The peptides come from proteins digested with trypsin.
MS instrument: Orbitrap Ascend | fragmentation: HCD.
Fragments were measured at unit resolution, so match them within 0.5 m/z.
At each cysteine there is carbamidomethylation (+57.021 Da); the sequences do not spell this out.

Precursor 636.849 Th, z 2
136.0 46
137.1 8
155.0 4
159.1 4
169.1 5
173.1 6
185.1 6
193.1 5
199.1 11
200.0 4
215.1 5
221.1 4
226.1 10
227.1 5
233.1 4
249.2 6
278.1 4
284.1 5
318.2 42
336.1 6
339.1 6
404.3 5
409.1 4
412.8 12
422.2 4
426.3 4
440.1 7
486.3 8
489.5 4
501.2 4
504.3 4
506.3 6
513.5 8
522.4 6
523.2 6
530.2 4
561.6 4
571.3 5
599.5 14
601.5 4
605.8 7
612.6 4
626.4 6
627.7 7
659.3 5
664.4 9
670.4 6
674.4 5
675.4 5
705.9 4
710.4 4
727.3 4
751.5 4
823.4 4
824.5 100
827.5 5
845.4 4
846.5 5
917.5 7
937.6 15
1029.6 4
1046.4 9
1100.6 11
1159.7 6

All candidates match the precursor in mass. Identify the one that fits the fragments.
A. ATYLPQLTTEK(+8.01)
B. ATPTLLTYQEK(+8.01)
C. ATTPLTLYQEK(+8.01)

Choose A, ATYLPQLTTEK(+8.01). How many b and y ions match? 13 for A, 6 for B and 5 for C.

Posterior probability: 99%
Ions assigned: y7+ 824.5; imm. Y 136.0; b3-H2O+ 318.2; y8+ 937.6; y5+ 599.5; y7++ 412.8; y9+ 1100.6; y4+ 486.3; b2+ 173.1; y2+ 284.1; b6+ 674.4; y6-NH3+ 710.4; y10++ 601.5